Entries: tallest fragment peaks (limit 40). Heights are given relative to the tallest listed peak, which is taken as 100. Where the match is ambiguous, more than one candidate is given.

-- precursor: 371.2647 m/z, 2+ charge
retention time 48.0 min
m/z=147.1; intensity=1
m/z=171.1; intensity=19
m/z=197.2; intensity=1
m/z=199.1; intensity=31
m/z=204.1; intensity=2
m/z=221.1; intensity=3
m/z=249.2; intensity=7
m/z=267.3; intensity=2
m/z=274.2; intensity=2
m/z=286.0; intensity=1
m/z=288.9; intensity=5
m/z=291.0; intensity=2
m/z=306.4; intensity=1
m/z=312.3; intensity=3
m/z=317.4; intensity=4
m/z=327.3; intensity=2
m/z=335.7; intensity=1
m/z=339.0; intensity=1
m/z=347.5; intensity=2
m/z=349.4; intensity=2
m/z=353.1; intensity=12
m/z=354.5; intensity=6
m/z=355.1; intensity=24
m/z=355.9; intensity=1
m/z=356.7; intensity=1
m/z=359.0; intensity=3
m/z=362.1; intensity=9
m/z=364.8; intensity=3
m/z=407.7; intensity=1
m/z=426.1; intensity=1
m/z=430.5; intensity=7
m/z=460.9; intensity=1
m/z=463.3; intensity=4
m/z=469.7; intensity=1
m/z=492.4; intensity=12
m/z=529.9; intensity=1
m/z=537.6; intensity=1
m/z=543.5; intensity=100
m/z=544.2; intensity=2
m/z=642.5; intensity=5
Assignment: VVLLLGK (almost certain, 99%)
Error: -1.6 ppm; Backbone bonds with an ion: 5 of 6; Residues the ladder does not order: G6-K7
Marked peaks:
* 171.1 = a2
* 199.1 = b2
* 204.1 = y2
* 312.3 = b3
* 317.4 = y3
* 362.1 = parent-H2O 2+
* 430.5 = y4
* 543.5 = y5
* 642.5 = y6

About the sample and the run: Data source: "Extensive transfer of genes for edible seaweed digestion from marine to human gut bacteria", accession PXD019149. Material from Bacteroides thetaiotaomicron was analysed. Recorded for this sample: strain: 3731. Cleavage enzyme: trypsin. How were the spectra acquired? On LTQ Orbitrap Classic, using CID. Fragment m/z values are accurate only to about 0.5.